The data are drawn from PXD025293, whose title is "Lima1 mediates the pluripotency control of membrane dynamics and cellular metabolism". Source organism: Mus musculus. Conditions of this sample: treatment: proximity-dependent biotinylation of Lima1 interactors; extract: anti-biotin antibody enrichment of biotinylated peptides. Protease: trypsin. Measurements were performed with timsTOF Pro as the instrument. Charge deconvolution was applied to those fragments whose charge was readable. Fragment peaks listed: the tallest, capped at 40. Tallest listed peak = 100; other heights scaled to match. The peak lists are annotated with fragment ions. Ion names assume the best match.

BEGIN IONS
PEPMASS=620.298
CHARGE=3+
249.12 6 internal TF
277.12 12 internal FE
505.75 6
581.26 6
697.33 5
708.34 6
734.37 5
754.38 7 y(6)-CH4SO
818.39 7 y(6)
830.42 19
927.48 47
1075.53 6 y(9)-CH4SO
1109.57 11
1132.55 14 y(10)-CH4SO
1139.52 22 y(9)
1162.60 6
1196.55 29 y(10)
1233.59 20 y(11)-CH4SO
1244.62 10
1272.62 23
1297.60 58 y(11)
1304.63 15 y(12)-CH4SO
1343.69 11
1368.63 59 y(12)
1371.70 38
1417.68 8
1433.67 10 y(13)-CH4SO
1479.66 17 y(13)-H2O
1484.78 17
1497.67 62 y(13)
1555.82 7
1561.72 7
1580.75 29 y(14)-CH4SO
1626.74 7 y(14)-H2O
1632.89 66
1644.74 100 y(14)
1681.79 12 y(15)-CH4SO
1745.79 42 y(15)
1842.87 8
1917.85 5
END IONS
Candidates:
  LTFEATGPSHM(ox)SFYVR | 0.99
Modified residues: oxidation on M11; Theoretical neutral mass: 1857.8720 Da; Matched intensity: 63%; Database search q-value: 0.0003; From protein: Endoplasmic reticulum metallopeptidase 1 (Ermp1, Q3UVK0)